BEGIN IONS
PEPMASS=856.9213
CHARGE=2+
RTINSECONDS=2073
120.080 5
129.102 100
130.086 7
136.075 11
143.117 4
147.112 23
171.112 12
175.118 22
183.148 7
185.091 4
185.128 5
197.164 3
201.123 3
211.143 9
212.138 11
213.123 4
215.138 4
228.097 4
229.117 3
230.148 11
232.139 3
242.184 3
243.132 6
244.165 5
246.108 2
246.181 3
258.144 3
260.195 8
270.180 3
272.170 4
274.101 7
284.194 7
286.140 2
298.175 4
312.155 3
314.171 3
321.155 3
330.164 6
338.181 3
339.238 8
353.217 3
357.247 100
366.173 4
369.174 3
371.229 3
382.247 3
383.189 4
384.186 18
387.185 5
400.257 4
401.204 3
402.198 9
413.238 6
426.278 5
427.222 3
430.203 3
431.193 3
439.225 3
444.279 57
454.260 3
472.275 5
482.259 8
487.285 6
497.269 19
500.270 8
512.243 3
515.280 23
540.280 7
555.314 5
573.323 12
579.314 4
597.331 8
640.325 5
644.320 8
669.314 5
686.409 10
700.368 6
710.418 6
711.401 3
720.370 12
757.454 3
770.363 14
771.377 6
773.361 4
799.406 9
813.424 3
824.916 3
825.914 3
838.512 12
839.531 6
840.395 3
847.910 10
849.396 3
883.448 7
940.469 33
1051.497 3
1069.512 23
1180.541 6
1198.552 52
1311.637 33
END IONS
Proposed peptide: DGTKIQ(+0.98)EGLTETTYR
How sure: firm
Competing matches: none in contention
Modified residues: deamidation on Q6
Molecular formula: C72H117N19O29
Monoisotopic mass: 1711.8265 Da
Precursor mass error: +0.9 ppm
Matched intensity: 39%
Backbone bonds with an ion: 13 of 14
Neutral mass: 1711.828 Da
Stretches of unproven order: G2-T3
Peak labels:
| m/z | ion |
|---|---|
| 175.118 | y1 |
| 338.181 | y2 |
| 439.225 | y3 |
| 540.280 | y4 |
| 669.314 | y5 |
| 770.363 | y6 |
| 883.448 | y7 |
| 940.469 | y8 |
| 1069.512 | y9 |
| 1198.552 | y10 |
| 1311.637 | y11 |
| 720.370 | y12²⁺ |
| 799.406 | y14²⁺ |
| 274.101 | b3 |
| 402.198 | b4 |
| 515.280 | b5 |
| 644.320 | b6 |
| 773.361 | b7 |
| 387.185 | b7²⁺ |
| 321.155 | y2-NH3 |
| 1051.497 | y9-H2O |
| 1180.541 | y10-H2O |
| 384.186 | b4-H2O |
| 497.269 | b5-H2O |
| 246.108 | a3 |
| 487.285 | a5 |
| 847.910 | parent-H2O²⁺ |
| 371.229 | KIQ(+0.98) internal |
| 401.204 | EGLT internal |
| 472.275 | TKIQ(+0.98) internal |
| 500.270 | KIQ(+0.98)E internal |
| 136.075 | imm. Y |

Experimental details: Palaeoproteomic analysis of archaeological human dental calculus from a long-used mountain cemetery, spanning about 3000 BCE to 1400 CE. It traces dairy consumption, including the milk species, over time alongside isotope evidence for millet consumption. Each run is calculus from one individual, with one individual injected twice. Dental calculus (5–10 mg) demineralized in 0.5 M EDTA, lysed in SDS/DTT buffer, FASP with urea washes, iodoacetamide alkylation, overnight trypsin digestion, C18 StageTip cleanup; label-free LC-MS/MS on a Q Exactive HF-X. Sample conditions: organism: Homo sapiens; material: dental calculus; extract: EDTA demineralization, FASP tryptic digest. The enzyme used for digestion was trypsin.